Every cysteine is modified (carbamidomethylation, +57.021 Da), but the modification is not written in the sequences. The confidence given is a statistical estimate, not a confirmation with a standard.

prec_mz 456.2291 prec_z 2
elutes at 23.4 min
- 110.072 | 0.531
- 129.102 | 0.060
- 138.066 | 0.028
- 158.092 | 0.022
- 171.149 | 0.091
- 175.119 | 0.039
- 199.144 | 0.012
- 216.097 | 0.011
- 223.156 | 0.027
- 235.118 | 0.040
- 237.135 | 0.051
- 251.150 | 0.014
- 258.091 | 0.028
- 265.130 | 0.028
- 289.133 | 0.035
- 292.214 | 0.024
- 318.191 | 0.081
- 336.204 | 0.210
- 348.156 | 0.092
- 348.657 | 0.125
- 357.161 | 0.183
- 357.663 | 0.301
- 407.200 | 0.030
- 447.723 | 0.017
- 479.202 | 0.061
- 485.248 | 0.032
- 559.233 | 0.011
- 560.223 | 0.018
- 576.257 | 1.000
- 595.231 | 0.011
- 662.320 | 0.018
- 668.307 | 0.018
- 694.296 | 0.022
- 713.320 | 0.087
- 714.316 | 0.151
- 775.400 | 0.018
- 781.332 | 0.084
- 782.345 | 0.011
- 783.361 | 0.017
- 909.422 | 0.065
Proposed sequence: VVHPCSGR
Match confidence: very strong
Not ruled out: nothing close
Chemical formula: C37H62N14O11S | Calculated mass: 910.4443 Da | Precursor mass error: -0.7 ppm | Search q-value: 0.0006 | Protein: Aldose 1-epimerase (Galml1, Q8MR63) | Residues: 275-282 | Observed mass: 910.444 Da | Order taken from the database: C5-G7
Interpreted peaks: {"110.072": "immonium H", "158.092": "y1-NH3+", "171.149": "a2+", "175.119": "y1+", "199.144": "b2+", "235.118": "int HP", "237.135": "int VH", "258.091": "int PC", "318.191": "b3-H2O+", "336.204": "b3+", "348.156": "y6-H2O++", "357.161": "y6++", "447.723": "precursor-NH3++", "479.202": "y4+", "559.233": "y5-NH3+", "576.257": "y5+", "713.320": "y6+"}

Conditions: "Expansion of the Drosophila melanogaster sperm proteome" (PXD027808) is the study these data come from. Organism: Drosophila melanogaster. The sample: strain: w1118; material: sperm from seminal vesicles; time: 7 days old; medium: cornmeal medium. The digest was prepared with trypsin. The peptides were measured on Q Exactive.